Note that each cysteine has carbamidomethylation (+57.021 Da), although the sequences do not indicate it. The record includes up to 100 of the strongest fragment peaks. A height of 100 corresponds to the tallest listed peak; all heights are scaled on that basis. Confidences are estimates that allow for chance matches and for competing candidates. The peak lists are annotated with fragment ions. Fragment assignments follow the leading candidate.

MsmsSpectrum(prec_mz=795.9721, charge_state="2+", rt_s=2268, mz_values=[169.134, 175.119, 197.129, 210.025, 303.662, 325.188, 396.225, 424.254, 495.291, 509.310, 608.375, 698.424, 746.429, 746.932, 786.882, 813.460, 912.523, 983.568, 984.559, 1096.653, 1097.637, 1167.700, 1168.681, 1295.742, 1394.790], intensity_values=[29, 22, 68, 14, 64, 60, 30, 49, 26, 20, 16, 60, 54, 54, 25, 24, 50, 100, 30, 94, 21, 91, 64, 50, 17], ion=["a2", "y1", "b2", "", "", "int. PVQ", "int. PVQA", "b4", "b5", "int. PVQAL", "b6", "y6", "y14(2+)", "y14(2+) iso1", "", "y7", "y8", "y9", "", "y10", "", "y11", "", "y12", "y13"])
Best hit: VPVQALAVDLQGKPR
Estimated confidence: very high
Mods: none
Precursor error: +2.7 ppm
Cleavages seen: 10 of 14
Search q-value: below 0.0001
Order not fixed by the main ion series: L10-P14

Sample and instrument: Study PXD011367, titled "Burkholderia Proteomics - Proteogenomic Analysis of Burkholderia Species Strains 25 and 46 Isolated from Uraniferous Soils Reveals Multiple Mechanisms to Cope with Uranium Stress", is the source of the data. The material is from Burkholderia sp. H5.7(2011). Conditions of this sample: strain: SRS-46; genome: SAMN08567954; material: cells; treatment: untreated (no uranium); dose: 0 µM uranium; time: 1 day; medium: 4 M medium with 0.04% yeast extract. The digestion used trypsin. Acquired on Q Exactive.